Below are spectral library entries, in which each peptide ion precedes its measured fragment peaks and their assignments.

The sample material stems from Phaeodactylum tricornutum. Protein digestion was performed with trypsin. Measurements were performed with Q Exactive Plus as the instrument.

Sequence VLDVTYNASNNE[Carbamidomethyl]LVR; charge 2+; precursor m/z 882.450
129.102	18	?
130.086	3	?
133.043	3	?
136.075	17	Imm-Y
143.117	4	?
147.112	4	?
157.097	2	?
158.092	3	y1-NH3
159.076	4	int(AS)
169.097	4	?
173.128	6	int(VT-CO)
175.118	36	y1
183.112	6	int(VT-H2O)
185.091	3	?
185.164	43	a2
186.087	3	int(NA)
187.107	19	int(DV-CO)
197.128	3	?
201.123	12	int(VT)
204.134	3	?
213.159	38	b2
215.102	8	int(DV)
228.134	3	?
229.117	9	int(LD)
233.164	4	?
237.123	9	int(TY-CO)
240.133	3	?
244.165	3	?
247.107	4	int(TY-H2O)
256.202	2	?
258.144	2	?
261.157	5	?
263.137	4	?
265.117	7	int(TY)
272.169	3	?
274.187	9	y2
278.113	3	int(YN)
282.181	4	?
298.139	15	int(DVT-H2O)
300.192	2	a3
312.162	2	?
316.150	13	int(DVT)
328.186	100	b3
346.175	6	?
377.217	2	?
379.161	3	int(TYN)
384.215	4	?
387.269	8	y3
388.219	13	?
397.208	6	?
399.259	11	a4
411.222	15	?
427.256	5	b4
429.234	8	int(LDVT)
450.198	2	int(TYNA)
461.200	6	?
479.214	3	int(DVTY)
501.300	3	?
510.292	6	b5-H2O
528.304	5	b5
573.336	7	y4
574.281	6	?
592.295	3	?
670.357	2	y5-NH3
687.379	11	y5
688.392	2	?
765.356	3	?
784.387	4	y6-NH3
801.421	14	y6
865.397	3	?
871.427	3	y7-NH3
876.445	3	b8
888.452	48	y7
902.470	2	?
942.460	3	y8-NH3
959.490	41	y8
1007.496	3	?
1016.509	3	?
1039.479	2	?
1056.503	10	y9-NH3
1073.530	69	y9
1084.503	3	?
1089.557	5	?
1090.552	7	?
1209.621	5	?
1219.570	8	y10-NH3
1236.594	58	y10
1245.647	3	?
1246.633	7	?
1247.595	3	?
1284.588	3	?
1293.635	3	?
1319.636	2	y11-H2O
1320.621	10	y11-NH3
1337.640	74	y11
1419.662	3	?
1436.717	10	y12
1534.718	4	y13-NH3
1535.702	3	?
1551.738	17	y13
Conf.: 0.90